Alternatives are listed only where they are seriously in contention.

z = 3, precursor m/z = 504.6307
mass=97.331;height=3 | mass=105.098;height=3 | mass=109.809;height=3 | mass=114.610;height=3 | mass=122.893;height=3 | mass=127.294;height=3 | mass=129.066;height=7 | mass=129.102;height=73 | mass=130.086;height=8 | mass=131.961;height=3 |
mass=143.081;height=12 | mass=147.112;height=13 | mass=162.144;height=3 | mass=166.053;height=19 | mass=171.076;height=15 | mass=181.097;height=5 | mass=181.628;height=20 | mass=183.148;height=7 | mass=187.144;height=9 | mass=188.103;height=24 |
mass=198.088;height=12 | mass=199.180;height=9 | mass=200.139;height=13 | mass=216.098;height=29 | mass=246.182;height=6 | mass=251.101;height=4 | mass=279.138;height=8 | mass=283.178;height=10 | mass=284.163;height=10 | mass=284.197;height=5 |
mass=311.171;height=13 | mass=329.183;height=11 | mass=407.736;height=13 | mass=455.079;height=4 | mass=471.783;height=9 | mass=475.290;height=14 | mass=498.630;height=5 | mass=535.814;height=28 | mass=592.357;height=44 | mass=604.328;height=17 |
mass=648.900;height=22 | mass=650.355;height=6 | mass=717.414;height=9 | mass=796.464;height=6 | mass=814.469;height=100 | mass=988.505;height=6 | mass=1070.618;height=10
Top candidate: NTLLGAKPIEGATVK
Chance of being right: 99%
PTMs: none; Theoretical neutral mass: 1510.8719 Da; Intensity explained: 75%; Measured neutral mass: 1510.870 Da; Peptide ends: one end was not made by the enzyme; Order not fixed by the main ion series: N1-T2, G5-A6, G11-T13
Identified fragments:
814.469,y8+
129.102,y1-H2O+
592.357,y12++
216.098,b2+
535.814,y11++
188.103,a2+
648.900,y13++
604.328,y6+
475.290,y5+
147.112,y1+
407.736,y8++
311.171,b3-H2O+
200.139,internal AK
198.088,b2-H2O+
329.183,b3+
1070.618,y11+
471.783,y9++
717.414,y7+
130.086,y1-NH3+
129.066,internal GA
796.464,y8-H2O+
246.182,y2+
284.197,internal LLG
498.630,precursor-H2O+++

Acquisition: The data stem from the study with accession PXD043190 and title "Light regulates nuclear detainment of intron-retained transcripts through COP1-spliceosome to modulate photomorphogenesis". The sample was prepared from Arabidopsis thaliana. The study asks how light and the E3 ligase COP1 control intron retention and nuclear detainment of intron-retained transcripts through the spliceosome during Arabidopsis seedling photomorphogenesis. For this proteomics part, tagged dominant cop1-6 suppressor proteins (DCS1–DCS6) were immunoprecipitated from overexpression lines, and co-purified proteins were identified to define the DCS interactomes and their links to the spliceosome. Experimental condition: genotype: DCS2 overexpression (YFP tag); treatment: immunoprecipitation bait DCS2 (YFP tag). Enzyme: trypsin. Mass spectrometer: Orbitrap Fusion. Fragmentation method: HCD.